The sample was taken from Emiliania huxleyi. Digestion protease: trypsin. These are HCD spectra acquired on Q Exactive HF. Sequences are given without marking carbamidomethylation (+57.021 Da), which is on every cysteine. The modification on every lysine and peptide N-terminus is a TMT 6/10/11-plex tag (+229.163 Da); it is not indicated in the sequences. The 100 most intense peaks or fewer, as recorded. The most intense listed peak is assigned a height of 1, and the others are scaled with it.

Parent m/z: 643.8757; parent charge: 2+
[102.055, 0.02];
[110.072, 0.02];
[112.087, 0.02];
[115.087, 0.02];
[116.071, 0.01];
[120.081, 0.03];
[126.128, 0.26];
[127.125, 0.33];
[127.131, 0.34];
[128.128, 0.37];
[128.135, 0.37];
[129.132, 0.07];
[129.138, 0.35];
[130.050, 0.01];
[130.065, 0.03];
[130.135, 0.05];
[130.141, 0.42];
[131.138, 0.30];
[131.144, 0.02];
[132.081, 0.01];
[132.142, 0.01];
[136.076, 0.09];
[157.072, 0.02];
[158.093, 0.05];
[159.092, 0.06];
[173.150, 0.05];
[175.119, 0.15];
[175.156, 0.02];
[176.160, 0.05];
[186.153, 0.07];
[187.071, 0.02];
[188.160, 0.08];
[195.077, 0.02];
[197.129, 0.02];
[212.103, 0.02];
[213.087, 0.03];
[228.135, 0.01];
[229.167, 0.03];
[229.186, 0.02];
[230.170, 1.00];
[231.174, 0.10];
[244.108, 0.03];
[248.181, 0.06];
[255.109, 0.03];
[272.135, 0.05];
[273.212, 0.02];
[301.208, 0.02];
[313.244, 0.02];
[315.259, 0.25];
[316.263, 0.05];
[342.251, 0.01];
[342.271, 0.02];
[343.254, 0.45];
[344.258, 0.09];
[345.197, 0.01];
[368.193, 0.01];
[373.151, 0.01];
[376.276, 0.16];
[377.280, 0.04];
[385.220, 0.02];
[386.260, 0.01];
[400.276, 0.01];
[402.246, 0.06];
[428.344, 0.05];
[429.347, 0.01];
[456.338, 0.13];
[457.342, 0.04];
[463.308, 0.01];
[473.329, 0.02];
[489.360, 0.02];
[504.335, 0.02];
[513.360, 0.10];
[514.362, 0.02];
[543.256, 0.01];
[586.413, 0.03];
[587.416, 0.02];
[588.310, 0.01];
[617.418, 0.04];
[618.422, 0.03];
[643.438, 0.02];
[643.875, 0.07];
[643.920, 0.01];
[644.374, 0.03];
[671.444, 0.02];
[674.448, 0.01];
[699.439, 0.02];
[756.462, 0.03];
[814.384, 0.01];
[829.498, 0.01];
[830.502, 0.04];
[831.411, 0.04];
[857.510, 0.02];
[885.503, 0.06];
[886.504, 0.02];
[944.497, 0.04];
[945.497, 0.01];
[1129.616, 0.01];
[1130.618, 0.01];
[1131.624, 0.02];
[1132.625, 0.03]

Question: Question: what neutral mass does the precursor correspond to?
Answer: Subtract 1.00728 from the m/z and multiply the result by 2: 1285.737 Da.

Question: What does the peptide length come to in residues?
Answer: 9 amino acid residues.

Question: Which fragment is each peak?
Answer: 230.170 tag ion, 343.254 b_1, 130.141 tag reporter, 128.135 tag reporter, 128.128 tag reporter, 129.138 tag reporter, 127.131 tag reporter, 127.125 tag reporter, 131.138 tag reporter, 126.128 tag reporter, 315.259 a_1, 175.119 y_1, 456.338 b_2, 513.360 b_3, 231.174 tag ion iso1, 344.258 b_1 iso1, 129.132 tag reporter, 643.875 prec^2, 159.092 immonium W, 885.503 b_6, 402.246 y_3, 130.135 tag reporter, 158.093 y_1-NH3, 272.135 y_2-NH3, 428.344 a_2, 316.263 a_1 iso1, 457.342 b_2 iso1, 944.497 y_8, 831.411 y_7, 756.462 b_5, 644.374 prec^2 iso1, 112.087 immonium R-NH3, 131.144 tag reporter, 857.510 a_6, 671.444 a_4, 102.055 immonium E, 886.504 b_6 iso1, 514.362 b_3 iso1, 385.220 y_3-NH3, 699.439 b_4, 429.347 a_2 iso1, 945.497 y_8 iso1, 588.310 y_5, 373.151 int(WGE), 814.384 y_7-NH3, 132.142 tag reporter iso1

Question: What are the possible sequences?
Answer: LIGWGEINR (99%)

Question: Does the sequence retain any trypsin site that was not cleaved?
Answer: The peptide contains none.

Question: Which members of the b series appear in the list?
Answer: b1, b2, b3, b4, b5 and b6.

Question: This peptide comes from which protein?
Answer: protein-synthesizing GTPase (EMIHUDRAFT_62317, R1CT92), residues 449 to 457.

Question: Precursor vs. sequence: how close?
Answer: The mass error is +1.8 ppm, as the calculated m/z is 643.8746.